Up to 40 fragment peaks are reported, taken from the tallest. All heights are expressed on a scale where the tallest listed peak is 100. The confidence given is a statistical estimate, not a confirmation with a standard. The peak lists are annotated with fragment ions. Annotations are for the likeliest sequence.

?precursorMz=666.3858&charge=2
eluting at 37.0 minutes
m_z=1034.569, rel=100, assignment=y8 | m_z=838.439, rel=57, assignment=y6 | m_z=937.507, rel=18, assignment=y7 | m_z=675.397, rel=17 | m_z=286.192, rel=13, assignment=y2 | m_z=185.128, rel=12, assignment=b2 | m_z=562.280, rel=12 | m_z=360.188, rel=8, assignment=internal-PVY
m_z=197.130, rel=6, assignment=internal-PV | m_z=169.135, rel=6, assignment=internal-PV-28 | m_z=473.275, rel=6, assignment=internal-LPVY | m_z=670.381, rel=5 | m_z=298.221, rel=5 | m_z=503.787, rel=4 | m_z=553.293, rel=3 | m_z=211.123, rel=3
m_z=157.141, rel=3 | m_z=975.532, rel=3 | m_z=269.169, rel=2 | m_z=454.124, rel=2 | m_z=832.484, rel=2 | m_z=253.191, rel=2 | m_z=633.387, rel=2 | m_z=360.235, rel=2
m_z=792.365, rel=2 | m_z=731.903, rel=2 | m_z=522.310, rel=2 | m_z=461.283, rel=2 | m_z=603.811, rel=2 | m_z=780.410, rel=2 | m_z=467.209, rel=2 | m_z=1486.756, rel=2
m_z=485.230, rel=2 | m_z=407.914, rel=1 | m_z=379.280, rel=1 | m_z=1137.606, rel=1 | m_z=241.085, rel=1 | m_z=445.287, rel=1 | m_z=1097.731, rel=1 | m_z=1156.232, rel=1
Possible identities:
1) IALPVYLFEPR[Methyl] (65%)
2) IALPVYLFE[Methyl]PR (20%)
Observed mass: 1330.757 Da

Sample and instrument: Recorded for this sample: organism: Acanthamoeba castellanii; material: trophozoite cells; method: SDS-PAGE gel bands, nanoESI LC-MS/MS. Cleavage enzyme: trypsin.